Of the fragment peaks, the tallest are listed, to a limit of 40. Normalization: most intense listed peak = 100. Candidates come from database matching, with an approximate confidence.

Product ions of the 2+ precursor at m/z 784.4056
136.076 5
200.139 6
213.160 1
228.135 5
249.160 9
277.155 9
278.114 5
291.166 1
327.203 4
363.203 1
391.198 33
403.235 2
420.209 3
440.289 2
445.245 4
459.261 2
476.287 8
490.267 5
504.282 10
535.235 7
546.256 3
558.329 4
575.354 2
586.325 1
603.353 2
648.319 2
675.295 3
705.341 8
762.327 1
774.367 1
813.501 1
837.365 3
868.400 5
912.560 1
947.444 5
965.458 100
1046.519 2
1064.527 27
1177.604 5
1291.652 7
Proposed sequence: LYNIVPYGIDESGK
Reliability: 0.99
Monoisotopic mass: 1566.7930 Da
Backbone bonds with an ion: 10 of 13
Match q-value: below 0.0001
Observed mass: 1566.797 Da
Peak annotations:
291.166 → y3
420.209 → y4
535.235 → y5
648.319 → y6
705.341 → y7
868.400 → y8
965.458 → y9
1064.527 → y10
1177.604 → y11
1291.652 → y12
277.155 → b2
391.198 → b3
504.282 → b4
603.353 → b5
947.444 → y9-H2O
1046.519 → y10-H2O
586.325 → b5-NH3
249.160 → a2
363.203 → a3
476.287 → a4
575.354 → a5
200.139 → int NI-CO
213.160 → int IV
228.135 → int NI
278.114 → int YN
327.203 → int NIV
490.267 → int YNIV
546.256 → int PYGID
675.295 → int PYGIDE
136.076 → immonium Y

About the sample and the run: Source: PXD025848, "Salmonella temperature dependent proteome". Sample organism: Salmonella enterica subsp. enterica serovar Typhimurium str. 14028S. The sample: strain: 14028s (NCTC 12023); genotype: wild type; material: whole cell lysate; treatment: growth temperature 20 °C; medium: LB medium. Digestion was done with trypsin. Run on Q Exactive.